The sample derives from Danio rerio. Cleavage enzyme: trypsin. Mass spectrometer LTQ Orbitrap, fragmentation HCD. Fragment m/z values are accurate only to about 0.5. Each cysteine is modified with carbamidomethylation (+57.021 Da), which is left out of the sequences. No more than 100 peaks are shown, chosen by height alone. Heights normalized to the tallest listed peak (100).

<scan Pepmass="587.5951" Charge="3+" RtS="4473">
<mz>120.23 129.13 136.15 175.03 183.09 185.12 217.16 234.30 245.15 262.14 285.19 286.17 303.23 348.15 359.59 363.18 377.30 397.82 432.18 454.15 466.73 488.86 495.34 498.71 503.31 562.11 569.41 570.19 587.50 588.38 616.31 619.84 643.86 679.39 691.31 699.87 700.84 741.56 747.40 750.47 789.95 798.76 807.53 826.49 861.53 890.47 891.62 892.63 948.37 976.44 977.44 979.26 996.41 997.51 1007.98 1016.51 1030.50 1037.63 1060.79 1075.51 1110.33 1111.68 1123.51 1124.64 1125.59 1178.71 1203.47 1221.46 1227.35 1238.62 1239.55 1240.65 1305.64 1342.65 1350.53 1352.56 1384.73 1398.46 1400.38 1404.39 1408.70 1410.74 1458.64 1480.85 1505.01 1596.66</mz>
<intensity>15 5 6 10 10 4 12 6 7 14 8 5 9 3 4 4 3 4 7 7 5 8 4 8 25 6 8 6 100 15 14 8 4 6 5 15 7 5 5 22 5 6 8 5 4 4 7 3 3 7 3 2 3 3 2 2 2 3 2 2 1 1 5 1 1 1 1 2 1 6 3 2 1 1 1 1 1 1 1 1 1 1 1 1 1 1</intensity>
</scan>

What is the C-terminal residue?
R = arginine.

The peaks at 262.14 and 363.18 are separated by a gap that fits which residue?
Gap: 101.04 | Match: threonine (T) | Residue mass: 101.05

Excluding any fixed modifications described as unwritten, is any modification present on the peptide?
No, nothing to report.

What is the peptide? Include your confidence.
FNTCDFDNMLAEKR
Assignment confidence: near certain, 99%

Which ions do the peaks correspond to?
- F immonium, 120.23
- y1+, 175.03
- b2+, 262.14
- y2-H2O+, 285.19
- y2+, 303.23
- b3+, 363.18
- y3+, 432.18
- y8++, 488.86
- b8-H2O++, 498.71
- y4+, 503.31
- y9++, 562.11
- y5+, 616.31
- y10++, 619.84
- y11++, 699.87
- y6+, 747.40
- y12++, 750.47
- y13++, 807.53
- y7+, 861.53
- y8+, 976.44
- y8+ M+1, 977.44
- b8-H2O+, 996.41
- y9+, 1123.51
- y9+ M+1, 1124.64
- y10-NH3+, 1221.46
- y10+, 1238.62
- y10+ M+1, 1239.55
- y11+, 1398.46
- b12+, 1458.64

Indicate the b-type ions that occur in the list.
b2, b3 and b12.

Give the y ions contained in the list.
y1, y2, y3, y4, y5, y6, y7, y8, y9, y10, y11, y12 and y13.

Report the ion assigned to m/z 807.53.
The m/z 807.53 peak is y13++, meaning the last 13 residues (NTCDFDNMLAEKR), charge 2+.

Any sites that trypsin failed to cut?
After K13; 1 in total.